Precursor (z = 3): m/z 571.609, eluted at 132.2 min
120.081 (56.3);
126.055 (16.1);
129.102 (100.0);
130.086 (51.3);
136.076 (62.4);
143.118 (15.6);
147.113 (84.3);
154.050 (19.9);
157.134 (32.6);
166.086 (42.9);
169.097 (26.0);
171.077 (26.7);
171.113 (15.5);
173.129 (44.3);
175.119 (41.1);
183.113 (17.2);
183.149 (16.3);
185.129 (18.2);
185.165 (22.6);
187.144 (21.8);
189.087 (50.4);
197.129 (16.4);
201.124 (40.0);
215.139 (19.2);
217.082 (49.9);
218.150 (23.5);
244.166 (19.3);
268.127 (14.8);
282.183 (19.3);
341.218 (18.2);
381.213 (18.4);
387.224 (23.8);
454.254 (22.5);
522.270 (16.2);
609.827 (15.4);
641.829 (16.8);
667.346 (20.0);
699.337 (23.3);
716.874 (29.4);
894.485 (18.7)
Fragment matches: y1-H2O at 129.10, y1-NH3 at 130.09, Y immonium at 136.08, y1 at 147.11, a2 at 189.09, y2-NH3 at 201.12, b2 at 217.08, y2 at 218.15, y3 at 381.21, y7²⁺ at 454.25, y10-CH4SO²⁺ at 609.83, y10²⁺ at 641.83, y11²⁺ at 699.34
Interpretation: SEVDM[Oxidation]LDIRQEYAK, 0.99
Modified residues: oxidation on M5; Formula: C72H117N19O27S; Intensity explained: 46%; Cleavages seen: 7 of 13; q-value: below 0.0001; Protein match: Annexin (anxa11a, B8A4V2); Residues: 483-496; Protein's organism: Danio rerio; Observed mass: 1711.805 Da; Stretches of unproven order: S1-E2, M5-D7, I8-E11

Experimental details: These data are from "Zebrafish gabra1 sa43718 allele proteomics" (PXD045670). Species sampled: Danio rerio. Sample details: material: whole brain homogenate. Proteins were subjected to digestion with trypsin. Measured on Q Exactive.